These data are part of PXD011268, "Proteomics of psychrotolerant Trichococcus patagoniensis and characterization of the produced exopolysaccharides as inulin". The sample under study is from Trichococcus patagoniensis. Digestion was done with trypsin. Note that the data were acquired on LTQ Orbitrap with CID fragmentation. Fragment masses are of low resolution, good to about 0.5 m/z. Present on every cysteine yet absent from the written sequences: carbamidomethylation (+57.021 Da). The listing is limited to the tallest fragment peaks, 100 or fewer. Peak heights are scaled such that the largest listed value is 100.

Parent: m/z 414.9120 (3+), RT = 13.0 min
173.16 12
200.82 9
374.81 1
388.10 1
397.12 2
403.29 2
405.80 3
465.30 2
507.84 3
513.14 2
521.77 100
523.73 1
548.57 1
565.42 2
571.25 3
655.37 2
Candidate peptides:
1) TVLRQQELQK (0.99)
Mods: none
Monoisotopic mass: 1241.7092 Da
Error: +4.0 ppm
Cleavages seen: 2 of 9
Protein match: Large ribosomal subunit protein uL29 (rpmC, A0A2T5IP75)
Protein positions: 55-64
Organism: Trichococcus patagoniensis
Measured neutral mass: 1241.714 Da
Residues the ladder does not order: L3-K10
Fragment assignments: 173.16 a2, 200.82 b2, 521.77 y8++, 571.25 y9++